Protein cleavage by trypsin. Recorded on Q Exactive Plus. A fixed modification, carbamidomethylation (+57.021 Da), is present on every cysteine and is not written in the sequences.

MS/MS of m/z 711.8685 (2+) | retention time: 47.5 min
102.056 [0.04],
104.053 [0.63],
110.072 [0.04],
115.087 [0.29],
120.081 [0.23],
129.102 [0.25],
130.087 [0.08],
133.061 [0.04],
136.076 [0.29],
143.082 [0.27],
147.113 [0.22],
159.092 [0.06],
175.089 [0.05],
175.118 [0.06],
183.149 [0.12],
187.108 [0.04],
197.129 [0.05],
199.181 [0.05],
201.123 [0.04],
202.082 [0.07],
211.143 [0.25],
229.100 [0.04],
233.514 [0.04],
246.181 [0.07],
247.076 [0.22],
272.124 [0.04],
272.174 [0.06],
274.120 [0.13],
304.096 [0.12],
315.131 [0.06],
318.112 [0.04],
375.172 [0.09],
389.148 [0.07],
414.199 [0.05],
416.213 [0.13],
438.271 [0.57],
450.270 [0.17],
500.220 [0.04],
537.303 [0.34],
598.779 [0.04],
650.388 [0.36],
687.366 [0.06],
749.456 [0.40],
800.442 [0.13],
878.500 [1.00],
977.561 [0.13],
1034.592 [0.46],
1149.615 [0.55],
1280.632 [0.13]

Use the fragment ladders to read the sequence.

Precursor: m/z 711.8685; charge: 2+; neutral mass: 1421.722 Da.

y ladder, read from the C-terminal end, beginning with water plus a proton (19.018):
y1 147.113: +128.095 = K
y2 246.181: +99.068 = V
y4 450.270: +204.089 = possibly F + G
y5 537.303: +87.033 = S
y6 650.388: +113.085 = L/I
y7 749.456: +99.068 = V
y8 878.500: +129.044 = E
y9 977.561: +99.061 = V
y10 1034.592: +57.031 = G
y11 1149.615: +115.023 = D
From: last y ion; to: whole peptide (MH+); difference: 273.11 = possibly C(+57.02) + L/I, or S + W

Series: b; read from: N-terminus; start: a proton (1.007):
b2 143.082: +142.075 = possibly A + A
b3 274.120: +131.038 = M
b4 389.148: +115.028 = D

Result: [142.075 Da]MDGVEVLS[204.089 Da]VK, incomplete where a mass is shown. L is written for L/I.

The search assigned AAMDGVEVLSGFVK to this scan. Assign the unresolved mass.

- AA: calculated 142.074, observed 142.075
- GF: calculated 204.090, observed 204.089
Total: 1421.722 Da calculated, 1421.722 Da from the precursor.

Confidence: high, 99%
Peaks accounted for: 147.113 = y1 +K | 246.181 = y2 +V | 450.270 = y4 +GF | 537.303 = y5 +S | 650.388 = y6 +L | 749.456 = y7 +V | 878.500 = y8 +E | 977.561 = y9 +V | 1034.592 = y10 +G | 1149.615 = y11 +D | 143.082 = b2 +AA | 274.120 = b3 +M | 389.148 = b4 +D | 129.102 = y1-H2O | 130.087 = y1-NH3 | 115.087 = a2 | 201.123 = internal LS | 247.076 = internal MD | 272.124 = internal DGV | 304.096 = internal MDG | 318.112 = internal AMD | 102.056 = imm E | 104.053 = imm M | 120.081 = imm F